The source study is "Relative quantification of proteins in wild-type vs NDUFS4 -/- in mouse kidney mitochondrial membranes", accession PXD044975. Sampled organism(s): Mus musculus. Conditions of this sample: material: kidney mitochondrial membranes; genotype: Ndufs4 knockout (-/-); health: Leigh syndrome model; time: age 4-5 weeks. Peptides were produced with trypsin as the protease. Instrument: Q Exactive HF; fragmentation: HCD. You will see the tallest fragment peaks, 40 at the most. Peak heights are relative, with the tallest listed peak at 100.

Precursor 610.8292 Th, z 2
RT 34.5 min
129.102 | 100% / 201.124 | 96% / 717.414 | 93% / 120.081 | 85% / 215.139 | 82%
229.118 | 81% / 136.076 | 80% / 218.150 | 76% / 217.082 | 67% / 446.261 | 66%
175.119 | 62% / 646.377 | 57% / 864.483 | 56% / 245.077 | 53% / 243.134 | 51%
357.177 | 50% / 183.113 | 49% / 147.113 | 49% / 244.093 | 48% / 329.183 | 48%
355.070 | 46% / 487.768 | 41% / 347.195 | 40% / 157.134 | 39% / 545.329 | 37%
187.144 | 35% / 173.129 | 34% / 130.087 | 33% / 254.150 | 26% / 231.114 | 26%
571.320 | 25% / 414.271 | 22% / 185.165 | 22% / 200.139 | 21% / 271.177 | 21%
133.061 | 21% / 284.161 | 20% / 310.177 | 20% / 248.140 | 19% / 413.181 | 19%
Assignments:
ion	m/z
y1 +K	147.113
y2 +A	218.150
y3 +E	347.195
y4 +V	446.261
y5 +V	545.329
y6 +T	646.377
y7 +A	717.414
y8 +F	864.483
b2 +LD	229.118
b3 +Q	357.177
y1-H2O	129.102
y1-NH3	130.087
y2-H2O	200.139
y9-H2O^2	487.768
a2	201.124
a3	329.183
int. DQ	244.093
imm F	120.081
Sequences that fit:
1. LDQFATVVEAK, high
Modifications: none
Formula: C55H89N13O18
Calculated mass: 1219.6449 Da
Precursor error: -0.8 ppm
Explained intensity: 56%
Backbone bonds with an ion: 9 of 10
Protein match: Very long-chain specific acyl-CoA dehydrogenase, mitochondrial (Acadvl, P50544)
Species: Mus musculus
Specificity: one end was not made by the enzyme
Residues the ladder does not order: L1-D2